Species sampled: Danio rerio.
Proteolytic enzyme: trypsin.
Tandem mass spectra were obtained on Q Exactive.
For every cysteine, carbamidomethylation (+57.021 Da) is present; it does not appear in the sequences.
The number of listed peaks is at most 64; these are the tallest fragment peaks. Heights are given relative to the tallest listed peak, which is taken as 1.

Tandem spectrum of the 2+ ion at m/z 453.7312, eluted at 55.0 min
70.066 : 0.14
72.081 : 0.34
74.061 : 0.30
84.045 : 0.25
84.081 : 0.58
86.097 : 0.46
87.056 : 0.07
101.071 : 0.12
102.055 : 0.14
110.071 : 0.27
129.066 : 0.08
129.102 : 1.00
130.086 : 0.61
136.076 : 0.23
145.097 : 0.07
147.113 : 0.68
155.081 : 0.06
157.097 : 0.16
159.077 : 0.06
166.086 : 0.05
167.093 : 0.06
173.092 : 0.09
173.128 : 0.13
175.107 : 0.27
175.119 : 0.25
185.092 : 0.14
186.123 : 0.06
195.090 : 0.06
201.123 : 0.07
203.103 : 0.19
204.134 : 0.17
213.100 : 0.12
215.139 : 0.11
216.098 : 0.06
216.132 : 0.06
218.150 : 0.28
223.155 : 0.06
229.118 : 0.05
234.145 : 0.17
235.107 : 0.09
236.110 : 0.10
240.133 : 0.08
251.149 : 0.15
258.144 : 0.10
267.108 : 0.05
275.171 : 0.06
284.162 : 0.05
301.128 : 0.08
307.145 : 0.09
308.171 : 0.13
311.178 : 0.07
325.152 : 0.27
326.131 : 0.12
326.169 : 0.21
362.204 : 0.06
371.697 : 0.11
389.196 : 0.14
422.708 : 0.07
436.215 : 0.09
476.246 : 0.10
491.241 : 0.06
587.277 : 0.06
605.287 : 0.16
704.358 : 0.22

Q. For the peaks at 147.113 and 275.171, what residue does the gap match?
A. The gap is 128.058, which matches glutamine (Q), residue mass 128.059.

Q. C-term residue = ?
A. Lysine, written K.

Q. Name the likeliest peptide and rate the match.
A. TTVENSQK
Reliability: 99%

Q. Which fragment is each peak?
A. 147.113 is y1, 275.171 is y2, 362.204 is y3, 476.246 is y4, 605.287 is y5, 704.358 is y6, 203.103 is b2, 129.102 is y1-H2O, 130.086 is y1-NH3, 258.144 is y2-NH3, 587.277 is y5-H2O, 185.092 is b2-H2O, 284.162 is b3-H2O, 74.061 is a1, 175.107 is a2, 72.081 is imm. V, 84.045 is imm. E-H2O, 84.081 is imm. K-NH3, 87.056 is imm. N, 101.071 is imm. Q, 102.055 is imm. E

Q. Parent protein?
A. 14-3-3 protein beta/alpha-A (ywhaba, Q5PRD0), residues 140 to 147; it is shared, with other genes numbering 1.

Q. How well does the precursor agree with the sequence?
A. The expected m/z is 453.7300, making the error +2.7 ppm.

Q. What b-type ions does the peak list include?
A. b2.